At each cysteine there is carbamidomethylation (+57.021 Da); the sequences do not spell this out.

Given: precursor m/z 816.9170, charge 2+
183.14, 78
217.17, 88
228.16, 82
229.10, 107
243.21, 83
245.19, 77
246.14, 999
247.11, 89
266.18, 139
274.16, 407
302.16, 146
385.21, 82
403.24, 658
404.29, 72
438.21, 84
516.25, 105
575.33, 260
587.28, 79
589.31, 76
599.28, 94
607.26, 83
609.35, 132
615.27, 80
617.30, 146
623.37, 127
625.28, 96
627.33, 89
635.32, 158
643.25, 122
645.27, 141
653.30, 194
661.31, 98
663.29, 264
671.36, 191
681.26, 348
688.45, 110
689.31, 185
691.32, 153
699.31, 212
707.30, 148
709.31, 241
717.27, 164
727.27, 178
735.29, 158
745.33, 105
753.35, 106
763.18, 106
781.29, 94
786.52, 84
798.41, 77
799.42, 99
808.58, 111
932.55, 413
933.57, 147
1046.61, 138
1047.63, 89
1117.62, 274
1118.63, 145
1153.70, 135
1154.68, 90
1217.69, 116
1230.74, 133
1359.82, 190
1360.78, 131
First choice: CIEIANPFLHQYK
Probability correct: 99%
Next best: -
Monoisotopic mass: 1631.8130 Da
Share of listed intensity explained: 47%
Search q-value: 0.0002
Protein: Mitochondrial processing peptidase, beta subunit, putative (Tb05.28F8.230, Q57W51)
Position in protein: 337-349
Protein's organism: Trypanosoma brucei
Observed mass: 1631.819 Da
Residues the ladder does not order: C1-I2, Q11-K13
Assigned peaks:
183.14, 78 <?>
217.17, 88 <?>
228.16, 82 <?>
229.10, 107 <?>
243.21, 83 <?>
245.19, 77 <?>
246.14, 999 <a2>
247.11, 89 <?>
266.18, 139 <?>
274.16, 407 <b2>
302.16, 146 <?>
385.21, 82 <b3-18>
403.24, 658 <b3>
404.29, 72 <b3 13C>
438.21, 84 <y3>
516.25, 105 <b4>
575.33, 260 <y4>
587.28, 79 <b5>
589.31, 76 <b10-18^2>
599.28, 94 <?>
607.26, 83 <?>
609.35, 132 <?>
615.27, 80 <?>
617.30, 146 <?>
623.37, 127 <?>
625.28, 96 <?>
627.33, 89 <?>
635.32, 158 <?>
643.25, 122 <?>
645.27, 141 <?>
653.30, 194 <?>
661.31, 98 <?>
663.29, 264 <?>
671.36, 191 <y5-17 or y11-18^2>
681.26, 348 <?>
688.45, 110 <y5>
689.31, 185 <?>
691.32, 153 <?>
699.31, 212 <?>
707.30, 148 <?>
709.31, 241 <?>
717.27, 164 <?>
727.27, 178 <?>
735.29, 158 <?>
745.33, 105 <?>
753.35, 106 <?>
763.18, 106 <?>
781.29, 94 <?>
786.52, 84 <?>
798.41, 77 <b7>
799.42, 99 <?>
808.58, 111 <?>
932.55, 413 <y7>
933.57, 147 <y7 13C>
1046.61, 138 <y8>
1047.63, 89 <y8 13C>
1117.62, 274 <y9>
1118.63, 145 <y9 13C>
1153.70, 135 <?>
1154.68, 90 <?>
1217.69, 116 <?>
1230.74, 133 <y10>
1359.82, 190 <y11>
1360.78, 131 <y11 13C>

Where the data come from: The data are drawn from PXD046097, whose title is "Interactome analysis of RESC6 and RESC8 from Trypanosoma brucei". The sample analysed here came from Trypanosoma brucei. The sample: strain: procyclic form 29-13; material: mitochondrial extract; extract: streptavidin pulldown of biotinylated proteins; genotype: RESC8-TurboID, RESC14 RNAi. The proteins had been digested by trypsin. Instrument and fragmentation method: Orbitrap Fusion Lumos, HCD. Fragment m/z values are accurate only to about 0.5.